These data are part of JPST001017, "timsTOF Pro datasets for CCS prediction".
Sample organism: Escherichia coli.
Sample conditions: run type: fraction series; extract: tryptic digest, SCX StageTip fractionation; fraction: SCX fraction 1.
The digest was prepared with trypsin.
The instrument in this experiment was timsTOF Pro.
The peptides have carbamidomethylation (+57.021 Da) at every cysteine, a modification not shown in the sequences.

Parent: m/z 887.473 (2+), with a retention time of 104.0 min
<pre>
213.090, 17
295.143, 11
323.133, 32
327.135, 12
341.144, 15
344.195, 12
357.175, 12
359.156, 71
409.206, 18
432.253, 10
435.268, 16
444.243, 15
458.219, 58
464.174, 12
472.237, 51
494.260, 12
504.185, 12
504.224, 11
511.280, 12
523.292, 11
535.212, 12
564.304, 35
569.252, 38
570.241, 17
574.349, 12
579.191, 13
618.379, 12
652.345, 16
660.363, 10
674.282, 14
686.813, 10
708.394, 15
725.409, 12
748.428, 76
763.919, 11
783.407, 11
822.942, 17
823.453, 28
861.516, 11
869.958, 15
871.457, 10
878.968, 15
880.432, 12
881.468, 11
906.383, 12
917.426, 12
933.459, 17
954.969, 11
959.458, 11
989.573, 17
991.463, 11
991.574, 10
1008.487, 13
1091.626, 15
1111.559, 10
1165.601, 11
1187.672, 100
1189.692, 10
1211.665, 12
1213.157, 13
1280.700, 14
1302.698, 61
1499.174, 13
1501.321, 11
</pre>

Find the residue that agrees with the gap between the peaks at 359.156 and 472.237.
A difference of 113.081 is observed; it matches leucine or isoleucine (L/I), residue mass 113.084.

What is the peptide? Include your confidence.
[Acetyl]-STQLDPTQLAIEFLR 0.99

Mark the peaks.
435.27,y(3) +FLR
564.30,y(4) +E
748.43,y(6) +AI
861.52,y(7) +L
989.57,y(8) +Q
1187.67,y(10) +PT
1302.70,y(11) +D
708.39,y(12)²⁺ +L
822.94,y(14)²⁺ +TQ
359.16,b(3) +[Acetyl]-STQ
472.24,b(4) +L
660.36,y(5)-NH3
763.92,y(13)-NH3²⁺
341.14,b(3)-H2O
569.25,b(5)-H2O
570.24,b(5)-NH3
1008.49,b(9)-H2O
444.24,a(4)
357.18,int. QLD
458.22,int. TQLD
511.28,int. PTQLA

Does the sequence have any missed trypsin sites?
No missed cleavages.

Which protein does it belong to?
Uncharacterized protein YdiH (ydiH, P64477), residues 2 to 16.

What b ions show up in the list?
b3 and b4.